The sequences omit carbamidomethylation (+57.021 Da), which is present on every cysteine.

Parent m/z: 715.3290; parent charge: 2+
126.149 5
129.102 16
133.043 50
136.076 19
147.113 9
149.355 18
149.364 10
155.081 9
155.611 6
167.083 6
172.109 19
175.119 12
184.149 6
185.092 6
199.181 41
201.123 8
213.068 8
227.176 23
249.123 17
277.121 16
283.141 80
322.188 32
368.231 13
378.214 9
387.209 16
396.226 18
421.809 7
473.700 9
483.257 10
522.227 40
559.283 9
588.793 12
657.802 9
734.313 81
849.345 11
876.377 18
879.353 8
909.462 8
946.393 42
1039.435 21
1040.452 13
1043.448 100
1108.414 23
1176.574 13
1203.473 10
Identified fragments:
mz,ion
1043.448,y9
734.313,y6
133.043,C(cam) immonium
946.393,y8
199.181,a2
522.227,y9 2+
227.176,b2
129.102,y1-H2O
387.209,b3
849.345,y7
1203.473,y10
473.700,y8 2+
147.113,y1
What it could be:
  LICPPDPCENSK 99%
Modifications: only the fixed ones
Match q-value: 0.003
Measured neutral mass: 1428.643 Da
Residues the ladder does not order: P7-S11

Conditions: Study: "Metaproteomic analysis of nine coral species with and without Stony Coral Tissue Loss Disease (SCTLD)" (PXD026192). Sample details: organism: Colpophyllia natans; material: coral nubbin (tissue with skeleton). Proteins were digested with trypsin. The instrument used was Orbitrap Fusion Lumos.